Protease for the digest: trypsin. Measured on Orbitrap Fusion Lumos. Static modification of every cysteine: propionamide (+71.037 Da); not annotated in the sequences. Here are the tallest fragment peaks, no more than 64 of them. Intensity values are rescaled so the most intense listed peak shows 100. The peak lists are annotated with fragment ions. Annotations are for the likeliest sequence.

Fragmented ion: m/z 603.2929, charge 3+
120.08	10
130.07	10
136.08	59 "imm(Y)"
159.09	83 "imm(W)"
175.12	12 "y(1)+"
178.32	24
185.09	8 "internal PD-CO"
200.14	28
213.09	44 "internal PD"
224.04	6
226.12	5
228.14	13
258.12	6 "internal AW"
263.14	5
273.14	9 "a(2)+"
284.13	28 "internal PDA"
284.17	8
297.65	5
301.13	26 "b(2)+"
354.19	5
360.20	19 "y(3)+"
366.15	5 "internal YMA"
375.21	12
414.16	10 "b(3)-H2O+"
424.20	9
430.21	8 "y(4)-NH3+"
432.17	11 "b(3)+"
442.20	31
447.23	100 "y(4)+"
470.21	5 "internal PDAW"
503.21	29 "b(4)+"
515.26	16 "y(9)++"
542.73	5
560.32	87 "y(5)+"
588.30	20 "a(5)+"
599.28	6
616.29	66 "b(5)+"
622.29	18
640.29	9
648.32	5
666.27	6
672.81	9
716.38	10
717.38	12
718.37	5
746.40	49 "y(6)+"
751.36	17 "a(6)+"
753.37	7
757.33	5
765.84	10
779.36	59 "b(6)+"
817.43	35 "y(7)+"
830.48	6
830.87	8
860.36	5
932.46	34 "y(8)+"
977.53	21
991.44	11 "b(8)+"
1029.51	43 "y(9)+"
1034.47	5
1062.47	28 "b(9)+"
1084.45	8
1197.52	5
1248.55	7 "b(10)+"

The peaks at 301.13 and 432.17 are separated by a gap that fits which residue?
A gap of 131.04 fits methionine (M), residue mass 131.04.

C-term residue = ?
R = arginine.

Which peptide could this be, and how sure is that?
1) HYMALYPDAWLSGQR, probability 99%

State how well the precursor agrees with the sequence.
The deviation from the calculated m/z of 603.2910 is +3.1 ppm.

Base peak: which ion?
m/z 447.23: y(4)+, the last 4 residues (SGQR), charge 1+.

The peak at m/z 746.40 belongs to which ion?
m/z 746.40, ion y(6)+, the last 6 residues (WLSGQR), charge 1+.

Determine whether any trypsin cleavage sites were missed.
Missed sites: 0.